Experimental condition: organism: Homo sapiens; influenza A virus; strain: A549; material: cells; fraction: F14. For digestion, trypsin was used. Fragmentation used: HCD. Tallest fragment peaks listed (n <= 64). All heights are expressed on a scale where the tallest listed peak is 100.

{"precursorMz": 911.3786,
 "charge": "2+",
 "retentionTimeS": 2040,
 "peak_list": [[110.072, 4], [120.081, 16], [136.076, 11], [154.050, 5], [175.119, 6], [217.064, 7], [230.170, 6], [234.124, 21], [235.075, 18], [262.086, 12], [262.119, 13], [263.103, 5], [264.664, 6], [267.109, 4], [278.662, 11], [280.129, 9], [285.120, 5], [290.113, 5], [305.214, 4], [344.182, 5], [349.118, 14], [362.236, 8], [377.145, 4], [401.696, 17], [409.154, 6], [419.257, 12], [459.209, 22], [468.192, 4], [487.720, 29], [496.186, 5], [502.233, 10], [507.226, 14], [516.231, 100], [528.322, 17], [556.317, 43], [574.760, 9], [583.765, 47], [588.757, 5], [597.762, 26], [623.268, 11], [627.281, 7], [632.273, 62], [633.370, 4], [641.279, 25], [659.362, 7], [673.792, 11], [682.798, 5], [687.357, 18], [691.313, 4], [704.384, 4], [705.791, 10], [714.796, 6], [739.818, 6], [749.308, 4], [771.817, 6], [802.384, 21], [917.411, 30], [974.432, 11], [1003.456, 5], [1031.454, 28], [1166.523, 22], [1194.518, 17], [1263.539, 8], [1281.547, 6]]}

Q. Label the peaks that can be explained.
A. 280.129 (y2 +FN); 362.236 (b1 +[TMTpro]-G); 419.257 (b2 +G); 556.317 (b3 +H); 687.357 (b4 +M); 802.384 (b5 +D); 917.411 (b6 +D); 974.432 (b7 +G); 487.720 (b7++); 1031.454 (b8 +G); 516.231 (b8++); 1194.518 (b9 +Y); 597.762 (b9++); 1281.547 (b10 +S); 641.279 (b10++); 714.796 (b11++ +M[Oxidation]); 771.817 (b12++ +N); 262.119 (y2-H2O); 263.103 (y2-NH3); 377.145 (y3-NH3); 507.226 (b8-H2O++); 588.757 (b9-H2O++); 1263.539 (b10-H2O); 632.273 (b10-H2O++); 705.791 (b11-H2O++); 528.322 (a3); 659.362 (a4); 1003.456 (a8); 1166.523 (a9); 217.064 (SM[Oxidation]-H2O internal); 235.075 (SM[Oxidation] internal); 262.086 (M[Oxidation]N internal); 349.118 (SM[Oxidation]N internal); 409.154 (M[Oxidation]NF internal); 496.186 (SM[Oxidation]NF internal); 110.072 (immonium H); 120.081 (immonium F); 136.076 (immonium Y); 305.214 (tag ion)

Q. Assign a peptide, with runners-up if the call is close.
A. [TMTpro]-GGHMDDGGYSM[Oxidation]NFN 99%

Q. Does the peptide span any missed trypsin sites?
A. The peptide contains none.

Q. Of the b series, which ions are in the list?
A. b1, b2, b3, b4, b5, b6, b7, b8, b9, b10, b11 and b12.

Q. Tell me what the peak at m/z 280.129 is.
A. m/z 280.129 is identified as y2, representing the last 2 residues (FN), charge 1+.

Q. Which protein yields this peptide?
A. RNA-binding motif protein, X chromosome (RBMX, P38159, Homo sapiens), residues 126 to 139 (not unique: other genes encoding it, 1).